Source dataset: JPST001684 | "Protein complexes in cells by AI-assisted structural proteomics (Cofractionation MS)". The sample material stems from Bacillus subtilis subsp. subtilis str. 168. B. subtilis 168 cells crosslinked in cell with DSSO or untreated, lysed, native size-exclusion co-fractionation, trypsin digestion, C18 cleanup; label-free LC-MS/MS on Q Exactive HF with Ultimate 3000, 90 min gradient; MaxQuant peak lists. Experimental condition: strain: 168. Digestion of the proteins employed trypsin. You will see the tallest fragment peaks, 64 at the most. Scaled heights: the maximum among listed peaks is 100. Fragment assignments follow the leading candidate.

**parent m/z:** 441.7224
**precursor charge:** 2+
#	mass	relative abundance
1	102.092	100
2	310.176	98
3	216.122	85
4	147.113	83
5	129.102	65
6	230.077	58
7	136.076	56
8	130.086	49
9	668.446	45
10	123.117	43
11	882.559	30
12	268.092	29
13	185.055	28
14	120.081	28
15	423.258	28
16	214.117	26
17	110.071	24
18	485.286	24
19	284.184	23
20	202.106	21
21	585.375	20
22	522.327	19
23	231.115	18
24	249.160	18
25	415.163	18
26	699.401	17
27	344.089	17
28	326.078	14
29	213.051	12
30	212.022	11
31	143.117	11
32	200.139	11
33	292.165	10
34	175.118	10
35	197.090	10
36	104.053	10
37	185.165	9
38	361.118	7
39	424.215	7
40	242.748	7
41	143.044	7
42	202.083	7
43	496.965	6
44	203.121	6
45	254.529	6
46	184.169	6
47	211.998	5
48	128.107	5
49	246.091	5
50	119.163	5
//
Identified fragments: 147.113 [y1 +K], 310.176 [y2 +Y], 423.258 [y3 +L], 522.327 [y4 +V], 230.077 [b2 +DN], 361.118 [b3 +M], 129.102 [y1-18], 130.086 [y1-17], 292.165 [y2-18], 213.051 [b2-17], 344.089 [b3-17], 202.083 [a2], 104.053 [immonium M], 136.076 [immonium Y]
Best hit: DNMVLYK
How sure: very high, 99%
Modified residues: none; Calculated mass: 881.4317 Da; Cleavages seen: 5 of 6; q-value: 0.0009; From protein: Protein translocase subunit SecA (secA, P28366); Residues: 187-193; Measured neutral mass: 881.430 Da; Stretches of unproven order: D1-N2